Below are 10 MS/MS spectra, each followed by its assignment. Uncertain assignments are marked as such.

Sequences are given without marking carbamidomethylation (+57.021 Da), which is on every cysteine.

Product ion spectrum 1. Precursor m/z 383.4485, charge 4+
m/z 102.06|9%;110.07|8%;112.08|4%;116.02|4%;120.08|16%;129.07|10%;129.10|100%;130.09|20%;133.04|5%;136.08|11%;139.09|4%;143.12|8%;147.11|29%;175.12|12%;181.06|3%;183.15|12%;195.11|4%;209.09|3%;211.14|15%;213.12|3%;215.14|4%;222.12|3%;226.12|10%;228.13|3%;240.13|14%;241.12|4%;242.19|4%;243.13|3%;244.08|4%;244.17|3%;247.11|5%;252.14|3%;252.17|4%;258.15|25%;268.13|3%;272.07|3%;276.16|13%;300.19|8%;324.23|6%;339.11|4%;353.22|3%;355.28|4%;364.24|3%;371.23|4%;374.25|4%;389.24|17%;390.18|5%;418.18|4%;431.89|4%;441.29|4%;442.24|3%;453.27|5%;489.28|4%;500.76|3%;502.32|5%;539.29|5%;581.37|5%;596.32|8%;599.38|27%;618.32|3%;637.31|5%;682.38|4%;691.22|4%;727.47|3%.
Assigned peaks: no ion series assigned
Proposed peptides: not identified

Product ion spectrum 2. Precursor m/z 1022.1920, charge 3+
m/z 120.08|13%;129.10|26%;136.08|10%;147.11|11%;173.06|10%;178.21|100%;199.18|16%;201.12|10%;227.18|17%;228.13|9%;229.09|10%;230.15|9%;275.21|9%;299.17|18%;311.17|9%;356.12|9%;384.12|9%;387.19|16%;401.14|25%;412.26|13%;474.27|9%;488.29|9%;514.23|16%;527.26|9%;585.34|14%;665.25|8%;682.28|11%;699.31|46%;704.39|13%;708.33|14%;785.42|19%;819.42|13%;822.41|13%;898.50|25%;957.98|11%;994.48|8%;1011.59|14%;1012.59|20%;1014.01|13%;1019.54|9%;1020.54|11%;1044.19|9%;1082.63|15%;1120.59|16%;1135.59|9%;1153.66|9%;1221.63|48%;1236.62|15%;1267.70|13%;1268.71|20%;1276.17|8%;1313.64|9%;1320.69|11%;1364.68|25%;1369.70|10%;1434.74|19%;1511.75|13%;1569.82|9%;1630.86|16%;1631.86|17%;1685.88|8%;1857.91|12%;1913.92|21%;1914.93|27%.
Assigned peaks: no ion series assigned
Proposed peptides: not identified

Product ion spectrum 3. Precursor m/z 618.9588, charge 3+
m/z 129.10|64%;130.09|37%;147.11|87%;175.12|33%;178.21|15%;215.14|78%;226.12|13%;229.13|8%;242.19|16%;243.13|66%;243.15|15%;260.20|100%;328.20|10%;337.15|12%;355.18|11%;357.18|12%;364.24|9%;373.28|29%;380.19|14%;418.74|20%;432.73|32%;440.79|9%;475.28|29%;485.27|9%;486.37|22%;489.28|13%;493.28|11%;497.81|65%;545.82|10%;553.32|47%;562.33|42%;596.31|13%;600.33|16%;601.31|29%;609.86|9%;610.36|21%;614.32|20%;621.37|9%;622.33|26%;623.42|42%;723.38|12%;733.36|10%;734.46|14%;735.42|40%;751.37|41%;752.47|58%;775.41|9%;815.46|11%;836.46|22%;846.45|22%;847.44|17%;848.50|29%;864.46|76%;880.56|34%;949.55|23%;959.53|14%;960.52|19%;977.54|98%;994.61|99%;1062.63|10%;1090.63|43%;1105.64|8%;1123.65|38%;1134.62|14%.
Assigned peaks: 129.10 -> y1-H2O, 130.09 -> y1-NH3, 147.11 -> y1, 215.14 -> a2, 243.13 -> b2, 380.19 -> b3, 432.73 -> y7(2+), 489.28 -> y8(2+), 735.42 -> y6, 846.45 -> y7-H2O, 847.44 -> y7-NH3, 864.46 -> y7, 959.53 -> y8-H2O, 960.52 -> y8-NH3, 977.54 -> y8
Proposed peptides:
1. EIHFPS[Phospho]SLEM[Oxidation]LEKAK (possible, 60%)
2. EIHFPSS[Phospho]LEM[Oxidation]LEKAK (unlikely, 30%)
The fragments leave the site open.

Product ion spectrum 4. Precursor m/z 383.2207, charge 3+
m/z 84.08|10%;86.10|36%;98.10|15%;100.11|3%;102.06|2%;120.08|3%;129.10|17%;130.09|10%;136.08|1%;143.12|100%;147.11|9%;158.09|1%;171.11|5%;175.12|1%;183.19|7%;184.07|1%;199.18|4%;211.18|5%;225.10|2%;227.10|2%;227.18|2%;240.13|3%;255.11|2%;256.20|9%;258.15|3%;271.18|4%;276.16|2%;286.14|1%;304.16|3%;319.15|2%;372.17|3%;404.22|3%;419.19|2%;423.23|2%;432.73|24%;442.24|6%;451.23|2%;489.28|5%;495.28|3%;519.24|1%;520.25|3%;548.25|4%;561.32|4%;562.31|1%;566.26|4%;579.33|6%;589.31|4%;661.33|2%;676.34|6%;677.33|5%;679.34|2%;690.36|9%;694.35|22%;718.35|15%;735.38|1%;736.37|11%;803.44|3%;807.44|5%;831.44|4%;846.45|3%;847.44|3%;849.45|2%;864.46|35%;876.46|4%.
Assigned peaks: 84.08 -> Imm-K-NH3, 86.10 -> Imm-L/I, 102.06 -> Imm-E, 120.08 -> Imm-F, 129.10 -> y1-H2O, 130.09 -> y1-NH3, 143.12 -> a1, 147.11 -> y1, 171.11 -> b1, 256.20 -> a2, 404.22 -> y6(2+), 423.23 -> b7(2+), 432.73 -> y7(2+), 489.28 -> y8(2+), 807.44 -> y6, 846.45 -> y7-H2O, 847.44 -> y7-NH3, 864.46 -> y7
Proposed peptides:
1. [Acetyl]-KLGFDIERK (confident, 98%)
Mass error: +0.5 ppm

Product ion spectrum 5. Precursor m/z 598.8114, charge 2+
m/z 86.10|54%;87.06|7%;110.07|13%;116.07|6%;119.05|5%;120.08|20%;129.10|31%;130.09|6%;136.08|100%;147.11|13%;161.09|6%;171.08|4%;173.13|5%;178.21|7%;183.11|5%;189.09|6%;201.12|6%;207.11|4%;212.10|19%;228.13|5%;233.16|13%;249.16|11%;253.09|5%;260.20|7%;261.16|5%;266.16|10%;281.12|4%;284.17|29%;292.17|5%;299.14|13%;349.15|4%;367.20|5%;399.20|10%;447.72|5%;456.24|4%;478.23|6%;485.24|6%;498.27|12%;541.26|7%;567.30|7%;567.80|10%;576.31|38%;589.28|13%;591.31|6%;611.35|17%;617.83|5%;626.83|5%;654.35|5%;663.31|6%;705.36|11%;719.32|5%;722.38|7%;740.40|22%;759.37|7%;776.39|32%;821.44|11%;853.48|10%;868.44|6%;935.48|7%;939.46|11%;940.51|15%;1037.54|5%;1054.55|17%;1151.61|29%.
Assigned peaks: 86.10 -> Imm-L/I, 87.06 -> Imm-N, 110.07 -> Imm-H, 129.10 -> y1-H2O, 130.09 -> y1-NH3, 147.11 -> y1, 266.16 -> y2-H2O, 284.17 -> y2, 399.20 -> y3, 498.27 -> y4, 611.35 -> y5, 722.38 -> y6-H2O, 740.40 -> y6, 853.48 -> y7, 940.51 -> y8, 1037.54 -> y9-NH3, 1054.55 -> y9
Proposed peptides:
1. [Acetyl]-PNSLEIVDHK as its M+3 isotope (likely, 70%)
2. [Acetyl]-PN[Deamidated]SLEIVDHK as its M+2 isotope (unlikely, 20%)
The extra dalton could be deamidation or an isotope peak.

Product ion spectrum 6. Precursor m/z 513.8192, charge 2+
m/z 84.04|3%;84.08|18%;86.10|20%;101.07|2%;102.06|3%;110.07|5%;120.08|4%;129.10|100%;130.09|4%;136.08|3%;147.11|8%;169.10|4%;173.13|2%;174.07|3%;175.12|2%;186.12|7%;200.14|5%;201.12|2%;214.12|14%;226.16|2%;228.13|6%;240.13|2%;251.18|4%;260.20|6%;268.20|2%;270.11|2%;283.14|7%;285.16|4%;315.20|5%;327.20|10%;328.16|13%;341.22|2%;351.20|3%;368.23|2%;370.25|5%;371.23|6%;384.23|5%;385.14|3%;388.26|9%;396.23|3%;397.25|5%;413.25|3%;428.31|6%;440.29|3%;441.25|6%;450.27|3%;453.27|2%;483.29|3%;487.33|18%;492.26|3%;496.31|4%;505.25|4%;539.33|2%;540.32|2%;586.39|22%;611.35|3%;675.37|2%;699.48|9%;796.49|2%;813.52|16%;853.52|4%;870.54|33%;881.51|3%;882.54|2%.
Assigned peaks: 84.04 -> Imm-E-H2O, 84.08 -> Imm-K-NH3, 86.10 -> Imm-L/I, 102.06 -> Imm-E, 129.10 -> y1-H2O, 130.09 -> y1-NH3, 147.11 -> y1, 260.20 -> y2, 327.20 -> internal VNL, 341.22 -> internal NLI, 384.23 -> b6(2+), 413.25 -> a3, 440.29 -> internal VNLI, 441.25 -> b3, 487.33 -> y4, 540.32 -> b4, 586.39 -> y5
Proposed peptides:
1. [Acetyl]-EIRVNLIK (confident, 98%)
Mass error: +0.5 ppm

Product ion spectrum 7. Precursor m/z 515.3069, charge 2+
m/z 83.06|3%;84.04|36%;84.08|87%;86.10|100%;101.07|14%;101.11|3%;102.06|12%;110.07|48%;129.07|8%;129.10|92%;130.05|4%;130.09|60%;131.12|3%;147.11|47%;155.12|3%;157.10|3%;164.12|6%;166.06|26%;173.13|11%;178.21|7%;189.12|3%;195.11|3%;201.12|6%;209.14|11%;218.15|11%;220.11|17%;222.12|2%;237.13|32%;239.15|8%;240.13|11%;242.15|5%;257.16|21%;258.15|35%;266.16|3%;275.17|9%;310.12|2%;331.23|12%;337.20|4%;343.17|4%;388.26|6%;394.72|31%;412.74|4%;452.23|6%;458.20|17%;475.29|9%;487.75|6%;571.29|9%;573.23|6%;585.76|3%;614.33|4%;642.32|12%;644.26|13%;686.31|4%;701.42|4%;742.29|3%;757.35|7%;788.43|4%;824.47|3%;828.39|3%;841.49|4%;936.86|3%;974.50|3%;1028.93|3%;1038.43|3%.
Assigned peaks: no ion series assigned
Proposed peptides: no peptide assigned

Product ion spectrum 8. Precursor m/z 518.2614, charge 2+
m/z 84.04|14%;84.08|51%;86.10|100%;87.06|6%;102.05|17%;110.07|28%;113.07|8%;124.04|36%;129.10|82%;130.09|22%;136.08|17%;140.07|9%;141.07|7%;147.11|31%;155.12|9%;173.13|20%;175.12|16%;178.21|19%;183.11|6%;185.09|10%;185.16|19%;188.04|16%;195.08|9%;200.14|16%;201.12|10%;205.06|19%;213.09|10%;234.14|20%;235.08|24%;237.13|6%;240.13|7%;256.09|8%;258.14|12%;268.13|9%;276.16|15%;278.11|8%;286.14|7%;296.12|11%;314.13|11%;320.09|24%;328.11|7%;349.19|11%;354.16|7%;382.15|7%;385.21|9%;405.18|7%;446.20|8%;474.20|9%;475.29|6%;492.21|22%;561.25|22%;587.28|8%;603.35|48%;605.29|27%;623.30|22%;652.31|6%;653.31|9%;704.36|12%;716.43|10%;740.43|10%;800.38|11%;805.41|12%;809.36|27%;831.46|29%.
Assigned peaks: 84.08 -> Imm-K-NH3, 86.10 -> Imm-L/I, 87.06 -> Imm-N, 129.10 -> y1-H2O, 130.09 -> y1-NH3, 141.07 -> b2-CH4SO, 147.11 -> y1, 205.06 -> b2, 256.09 -> b3-CH4SO, 286.14 -> internal DIG, 320.09 -> b3, 475.29 -> y4, 603.35 -> y6, 716.43 -> y7, 831.46 -> y8
Proposed peptides:
1. GM[Oxidation]DIGANTLK (confident, 99%)
Mass error: +1.5 ppm

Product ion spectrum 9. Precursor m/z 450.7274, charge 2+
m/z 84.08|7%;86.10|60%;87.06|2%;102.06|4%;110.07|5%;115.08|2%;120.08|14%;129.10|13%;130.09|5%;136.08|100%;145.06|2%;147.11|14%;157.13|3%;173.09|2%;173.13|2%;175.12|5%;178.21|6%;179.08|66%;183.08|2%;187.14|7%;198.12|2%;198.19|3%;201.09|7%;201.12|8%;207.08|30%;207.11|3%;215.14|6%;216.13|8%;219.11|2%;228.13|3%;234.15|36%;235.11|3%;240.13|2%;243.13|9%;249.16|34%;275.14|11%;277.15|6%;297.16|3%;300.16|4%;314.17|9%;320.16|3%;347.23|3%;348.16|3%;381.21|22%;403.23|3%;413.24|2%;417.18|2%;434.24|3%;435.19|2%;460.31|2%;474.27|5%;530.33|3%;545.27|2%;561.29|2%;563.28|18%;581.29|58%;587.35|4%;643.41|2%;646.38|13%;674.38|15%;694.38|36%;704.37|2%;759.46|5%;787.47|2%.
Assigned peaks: 84.08 -> Imm-K-NH3, 86.10 -> Imm-L/I, 102.06 -> Imm-E, 120.08 -> Imm-F, 129.10 -> y1-H2O, 130.09 -> y1-NH3, 136.08 -> Imm-Y, 147.11 -> y1, 173.09 -> internal EA-CO, 183.08 -> internal EA-H2O, 201.09 -> internal EA, 207.11 -> internal FS-CO, 215.14 -> internal IE-CO, 216.13 -> y2-H2O, 219.11 -> internal AF, 234.15 -> y2, 235.11 -> internal FS, 243.13 -> internal IE, 314.17 -> internal IEA, 348.16 -> internal EAF, 381.21 -> y3, 434.24 -> y4-H2O, 435.19 -> internal EAFS, 563.28 -> y5-H2O, 581.29 -> y5, 694.38 -> y6
Proposed peptides:
1. [Acetyl]-YIEAFSK as its M+1 isotope (probable, 90%)

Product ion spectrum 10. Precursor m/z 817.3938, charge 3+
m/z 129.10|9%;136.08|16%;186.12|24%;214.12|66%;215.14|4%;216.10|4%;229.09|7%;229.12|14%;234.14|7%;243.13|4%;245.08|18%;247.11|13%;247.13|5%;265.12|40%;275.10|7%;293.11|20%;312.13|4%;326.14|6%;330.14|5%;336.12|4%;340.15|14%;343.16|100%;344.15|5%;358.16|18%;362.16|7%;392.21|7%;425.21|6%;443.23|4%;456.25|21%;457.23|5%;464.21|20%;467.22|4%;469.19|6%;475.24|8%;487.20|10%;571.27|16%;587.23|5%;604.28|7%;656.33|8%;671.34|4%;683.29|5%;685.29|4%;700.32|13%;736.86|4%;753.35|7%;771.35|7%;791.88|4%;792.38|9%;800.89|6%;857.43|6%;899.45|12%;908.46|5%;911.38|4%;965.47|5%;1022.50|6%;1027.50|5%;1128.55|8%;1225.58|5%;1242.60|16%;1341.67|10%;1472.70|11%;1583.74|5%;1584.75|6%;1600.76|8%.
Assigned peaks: no ion series assigned
Proposed peptides: none found

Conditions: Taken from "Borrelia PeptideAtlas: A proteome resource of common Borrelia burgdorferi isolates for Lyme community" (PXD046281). Species sampled: Borreliella burgdorferi.